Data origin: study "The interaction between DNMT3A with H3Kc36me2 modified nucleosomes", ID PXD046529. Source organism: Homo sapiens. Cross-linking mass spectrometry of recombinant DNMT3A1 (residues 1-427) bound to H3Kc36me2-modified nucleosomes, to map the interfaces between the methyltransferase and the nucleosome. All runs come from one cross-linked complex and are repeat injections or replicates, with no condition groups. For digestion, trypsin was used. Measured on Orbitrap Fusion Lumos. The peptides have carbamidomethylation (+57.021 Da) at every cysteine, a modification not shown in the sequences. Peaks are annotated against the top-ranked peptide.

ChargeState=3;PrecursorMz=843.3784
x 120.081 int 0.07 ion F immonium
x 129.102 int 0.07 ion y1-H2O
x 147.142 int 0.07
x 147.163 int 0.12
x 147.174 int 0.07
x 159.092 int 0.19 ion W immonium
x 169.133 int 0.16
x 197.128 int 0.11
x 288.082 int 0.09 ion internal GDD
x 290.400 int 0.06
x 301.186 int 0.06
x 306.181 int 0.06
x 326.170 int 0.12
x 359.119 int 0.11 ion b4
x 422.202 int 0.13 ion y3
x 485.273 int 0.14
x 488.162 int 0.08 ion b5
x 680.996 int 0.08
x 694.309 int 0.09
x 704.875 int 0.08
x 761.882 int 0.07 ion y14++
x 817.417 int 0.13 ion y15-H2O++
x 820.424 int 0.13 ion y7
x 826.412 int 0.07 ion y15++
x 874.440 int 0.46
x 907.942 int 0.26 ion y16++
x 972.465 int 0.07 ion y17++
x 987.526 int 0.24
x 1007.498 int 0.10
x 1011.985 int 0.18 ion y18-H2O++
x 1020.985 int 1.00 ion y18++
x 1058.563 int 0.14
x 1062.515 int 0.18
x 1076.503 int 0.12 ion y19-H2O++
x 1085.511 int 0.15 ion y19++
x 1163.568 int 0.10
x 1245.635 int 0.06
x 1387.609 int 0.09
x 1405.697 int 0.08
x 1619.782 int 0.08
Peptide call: AGDDEPEYEDGRGFGIGELVW[Dioxidation]GK
Est. probability: 40%
Not ruled out: none of these, 60%